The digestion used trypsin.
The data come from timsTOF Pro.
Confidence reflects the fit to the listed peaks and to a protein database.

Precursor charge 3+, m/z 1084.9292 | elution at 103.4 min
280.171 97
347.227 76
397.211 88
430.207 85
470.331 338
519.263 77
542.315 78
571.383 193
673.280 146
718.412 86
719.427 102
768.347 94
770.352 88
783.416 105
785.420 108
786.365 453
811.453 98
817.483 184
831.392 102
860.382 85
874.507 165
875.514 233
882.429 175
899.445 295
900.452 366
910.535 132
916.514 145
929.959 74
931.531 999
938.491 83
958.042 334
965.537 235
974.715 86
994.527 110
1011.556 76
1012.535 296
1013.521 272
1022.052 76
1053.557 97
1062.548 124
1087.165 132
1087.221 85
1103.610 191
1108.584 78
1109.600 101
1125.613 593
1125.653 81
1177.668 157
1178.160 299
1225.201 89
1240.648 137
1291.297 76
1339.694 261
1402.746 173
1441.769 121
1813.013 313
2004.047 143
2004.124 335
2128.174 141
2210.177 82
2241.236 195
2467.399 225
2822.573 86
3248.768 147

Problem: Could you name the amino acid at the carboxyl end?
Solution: That is lysine (K).

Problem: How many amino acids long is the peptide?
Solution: 31 amino acid residues.

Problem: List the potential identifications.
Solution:
1) SENVQDLLLLDVTPLSLGIETAGGVM[Oxidation]TPLIK | confident

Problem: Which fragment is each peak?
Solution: 470.33 is y(4)+, 571.38 is y(5)+, 673.28 is b(6)+, 718.41 is y(6)+, 768.35 is b(7)-H2O+, 786.37 is b(7)+, 817.48 is y(7)+, 874.51 is y(8)+, 882.43 is b(8)-NH3+, 899.45 is b(8)+, 931.53 is y(9)+, 994.53 is b(9)-H2O+, 1012.54 is b(9)+, 1103.61 is y(11)+, 1108.58 is b(10)-NH3+, 1125.61 is b(10)+, 1177.67 is y(23)++, 1178.16 is y(23)++ M+1, 1225.20 is y(24)-H2O++, 1240.65 is b(11)+, 1339.69 is b(12)+, 1402.75 is y(14)+, 1813.01 is y(18)+, 2004.12 is b(19)-NH3+, 2128.17 is y(21)+, 2241.24 is y(22)+, 2467.40 is y(24)+

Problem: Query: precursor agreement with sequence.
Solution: The calculated m/z comes out at 1084.9264, for an error of +2.6 ppm.

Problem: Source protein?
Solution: Heat shock-related 70 kDa protein 2 (HSPA2, P54652), residues 388 to 418.

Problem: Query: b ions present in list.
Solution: b6, b7, b8, b9, b10, b11 and b12.